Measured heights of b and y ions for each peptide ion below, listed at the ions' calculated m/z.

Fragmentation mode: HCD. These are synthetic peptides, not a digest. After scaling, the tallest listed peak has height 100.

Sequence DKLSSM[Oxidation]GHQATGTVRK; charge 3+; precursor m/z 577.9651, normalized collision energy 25
147.1128 / 7 y1
244.1292 / 25 b2
357.2133 / 15 b3
430.7511 / 10 y8^2+
500.7295 / 21 b9^2+
536.2480 / 17 b10^2+
586.7719 / 8 b11^2+
644.8250 / 11 y12^2+
661.3992 / 14 y6
688.3410 / 88 y13^2+
732.4363 / 15 y7
744.8830 / 100 y14^2+

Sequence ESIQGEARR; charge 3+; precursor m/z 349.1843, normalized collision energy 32
166.1137 / 3 y2^2+
175.1190 / 67 y1
201.6322 / 51 y3^2+
217.0819 / 4 b2
266.1535 / 13 y4^2+
294.6642 / 100 y5^2+
331.2201 / 2 y2
358.6935 / 92 y6^2+
402.2572 / 9 y3
415.2356 / 30 y7^2+
458.7516 / 17 y8^2+
588.3212 / 14 y5
716.3798 / 8 y6

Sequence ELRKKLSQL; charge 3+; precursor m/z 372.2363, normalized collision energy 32
132.1019 / 100 y1
243.1339 / 39 b2
264.1686 / 4 b4^2+
328.2161 / 9 b5^2+
358.7369 / 8 y6^2+
384.7581 / 21 b6^2+
399.2350 / 16 b3
428.2742 / 39 b7^2+
436.7874 / 30 y7^2+
492.3035 / 19 b8^2+
527.3300 / 25 b4
655.4250 / 29 b5
768.5090 / 8 b6

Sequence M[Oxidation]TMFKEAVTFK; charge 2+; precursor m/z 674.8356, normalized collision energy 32
147.1128 / 78 y1
249.0903 / 100 b2
294.1812 / 74 y2
380.1308 / 40 b3
395.2289 / 66 y3
411.7396 / 6 y7^2+
428.1906 / 2 b7^2+
485.2738 / 15 y8^2+
494.2973 / 19 y4
527.1993 / 11 b4
528.2487 / 3 b9^2+
550.7941 / 32 y9^2+
565.3344 / 34 y5
601.3179 / 24 y10^2+
655.2942 / 3 b5
694.3770 / 61 y6
784.3368 / 11 b6
822.4720 / 67 y7
855.3739 / 18 b7
954.4423 / 19 b8
969.5404 / 88 y8
1055.4900 / 13 b9
1100.5809 / 47 y9
1201.6285 / 13 y10

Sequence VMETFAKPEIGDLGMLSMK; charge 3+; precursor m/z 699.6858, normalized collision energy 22
147.1128 / 3 y1
231.1162 / 33 b2
360.1588 / 14 b3
365.1853 / 2 y3
390.2113 / 3 y7^2+
461.2065 / 6 b4
517.2548 / 2 b9^2+
532.7776 / 3 y10^2+
608.2748 / 4 b5
609.3099 / 5 y5
645.8253 / 7 y12^2+
659.8210 / 6 b12^2+
666.3314 / 18 y6
709.8727 / 7 y13^2+
745.3913 / 19 y14^2+
779.4154 / 5 y7
818.9255 / 23 y15^2+
869.4493 / 34 y16^2+
894.4423 / 5 y8
933.9706 / 100 y17^2+
951.4638 / 9 y9
999.4908 / 10 y18^2+
1033.5023 / 4 b9
1290.6432 / 7 y12
1318.6348 / 2 b12

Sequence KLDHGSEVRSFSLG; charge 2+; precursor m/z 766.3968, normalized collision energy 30
189.1234 / 7 y2
242.1863 / 9 b2
357.2133 / 47 b3
494.2722 / 30 b4
511.7725 / 8 b9^2+
551.2936 / 7 b5
588.2938 / 53 y11^2+
628.8228 / 18 b11^2+
638.3256 / 5 b6
645.8073 / 41 y12^2+
666.3569 / 11 y6
672.3387 / 19 b12^2+
702.3493 / 100 y13^2+
728.8808 / 33 b13^2+
765.4254 / 24 y7
767.3682 / 7 b7
894.4680 / 12 y8
981.5000 / 22 y9
1038.5215 / 92 y10
1175.5803 / 54 y11
1290.6073 / 18 y12
1403.6914 / 9 y13

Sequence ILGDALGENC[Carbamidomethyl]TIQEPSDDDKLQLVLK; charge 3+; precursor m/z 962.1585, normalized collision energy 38
147.1128 / 80 y1
227.1754 / 83 b2
260.1969 / 100 y2
284.1969 / 25 b3
359.2653 / 32 y3
399.2238 / 31 b4
470.2609 / 55 b5
472.3493 / 36 y4
600.4079 / 31 y5
713.4920 / 38 y6
841.5870 / 26 y7
956.6139 / 25 y8
1370.7526 / 63 y12
1499.7952 / 16 y13

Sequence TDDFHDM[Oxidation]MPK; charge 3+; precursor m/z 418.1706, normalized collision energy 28
147.1128 / 38 y1
217.0819 / 13 b2
244.1656 / 55 y2
332.1089 / 3 b3
387.6673 / 69 y6^2+
461.2015 / 44 y7^2+
518.7150 / 38 y8^2+
522.2415 / 22 y4
576.2285 / 100 y9^2+
637.2684 / 41 y5
774.3273 / 27 y6
878.2985 / 3 b7
921.3958 / 4 y7

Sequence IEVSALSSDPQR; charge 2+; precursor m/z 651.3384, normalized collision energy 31
175.1190 / 24 y1
243.1339 / 100 b2
342.2024 / 71 b3
400.2303 / 55 y3
480.7409 / 13 y9^2+
500.2715 / 11 b5
594.7964 / 11 y11^2+
602.2892 / 20 y5
689.3213 / 56 y6
802.4053 / 49 y7
873.4424 / 35 y8
960.4745 / 99 y9
1059.5430 / 37 y10

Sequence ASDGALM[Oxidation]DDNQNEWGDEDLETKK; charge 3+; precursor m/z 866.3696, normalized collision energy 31
147.1128 / 27 y1
159.0764 / 24 b2
275.2078 / 22 y2
331.1248 / 25 b4
376.2554 / 31 y3
402.1619 / 28 b5
505.2980 / 21 y4
517.7537 / 16 y9^2+
610.7933 / 17 y10^2+
618.3821 / 35 y5
732.3361 / 19 y12^2+
733.4091 / 17 y6
862.4517 / 20 y7
977.4786 / 32 y8
1034.5000 / 100 y9
1041.9315 / 40 y17^2+
1098.4735 / 27 y18^2+
1220.5793 / 72 y10
1349.6219 / 23 y11
1463.6649 / 19 y12

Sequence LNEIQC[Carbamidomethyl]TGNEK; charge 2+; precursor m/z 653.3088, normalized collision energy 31
147.1128 / 20 y1
228.1343 / 66 b2
276.1554 / 12 y2
357.1768 / 100 b3
390.1983 / 8 y3
418.6820 / 5 y7^2+
447.2198 / 15 y4
470.2609 / 9 b4
475.2240 / 8 y8^2+
548.2675 / 23 y5
596.7668 / 7 y10^2+
708.2981 / 50 y6
836.3567 / 78 y7
949.4407 / 49 y8
1078.4834 / 43 y9
1192.5262 / 10 y10

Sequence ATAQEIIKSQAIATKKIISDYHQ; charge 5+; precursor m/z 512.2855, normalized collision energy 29
147.0764 / 34 y1
173.0921 / 64 b2
244.1292 / 6 b3
284.1353 / 15 y2
372.1878 / 2 b4
411.5593 / 3 y10^3+
428.2504 / 1 b8^2+
435.2383 / 8 y11^3+
447.1987 / 34 y3
472.9330 / 6 y12^3+
496.6121 / 3 y13^3+
501.2303 / 3 b5
502.2640 / 10 y8^2+
535.7957 / 2 b10^2+
562.2256 / 6 y4
566.3115 / 7 y9^2+
568.3090 / 8 y15^3+
571.3142 / 6 b11^2+
611.0073 / 21 y16^3+
614.3144 / 4 b6
616.8353 / 16 y10^2+
648.7020 / 34 y17^3+
649.2576 / 27 y5
652.3539 / 50 y11^2+
686.3966 / 35 y18^3+
708.8959 / 17 y12^2+
727.3985 / 3 b7
729.4108 / 100 y19^3+
744.4145 / 14 y13^2+
762.3417 / 21 y6
772.0970 / 16 y20^3+
795.7761 / 3 y21^3+
808.4437 / 3 y14^2+
851.9598 / 17 y15^2+
875.4258 / 16 y7
916.0073 / 9 y16^2+
972.5493 / 5 y17^2+
1003.5208 / 8 y8